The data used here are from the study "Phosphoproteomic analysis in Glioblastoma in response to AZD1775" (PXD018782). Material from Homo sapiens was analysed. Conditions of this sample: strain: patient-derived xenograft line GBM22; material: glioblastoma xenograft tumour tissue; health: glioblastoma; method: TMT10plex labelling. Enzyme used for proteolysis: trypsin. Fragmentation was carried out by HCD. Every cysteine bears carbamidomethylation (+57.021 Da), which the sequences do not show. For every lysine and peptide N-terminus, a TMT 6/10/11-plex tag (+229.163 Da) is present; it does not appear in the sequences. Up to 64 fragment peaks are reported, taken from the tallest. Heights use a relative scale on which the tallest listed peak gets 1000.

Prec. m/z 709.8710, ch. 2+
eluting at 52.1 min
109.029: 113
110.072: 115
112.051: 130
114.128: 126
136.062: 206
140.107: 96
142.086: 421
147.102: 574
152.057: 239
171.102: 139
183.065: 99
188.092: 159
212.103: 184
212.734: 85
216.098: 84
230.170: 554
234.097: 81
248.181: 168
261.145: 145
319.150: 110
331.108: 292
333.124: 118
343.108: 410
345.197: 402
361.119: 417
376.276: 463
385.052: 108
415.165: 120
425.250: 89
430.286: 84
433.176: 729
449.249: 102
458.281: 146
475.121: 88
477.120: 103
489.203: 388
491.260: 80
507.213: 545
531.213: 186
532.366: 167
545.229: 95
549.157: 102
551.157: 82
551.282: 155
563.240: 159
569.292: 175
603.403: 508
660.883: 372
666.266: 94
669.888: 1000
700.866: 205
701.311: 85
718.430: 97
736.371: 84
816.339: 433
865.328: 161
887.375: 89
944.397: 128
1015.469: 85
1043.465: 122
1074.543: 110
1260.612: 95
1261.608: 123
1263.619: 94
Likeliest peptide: DLY[Phospho]DAGVK (very strong)
Cleavages seen: 7 of 7
Order taken from the database: none
Fragment annotation: 230.17 = tag ion, 345.20 = b1, 376.28 = y1, 430.29 = a2, 458.28 = b2, 532.37 = y3, 603.40 = y4, 660.88 = parent-H3PO4(2+), 700.87 = parent-H2O(2+), 701.31 = b3, 718.43 = y5, 816.34 = b4, 887.38 = b5, 944.40 = b6, 1015.47 = a7, 1043.47 = b7, 1074.54 = y7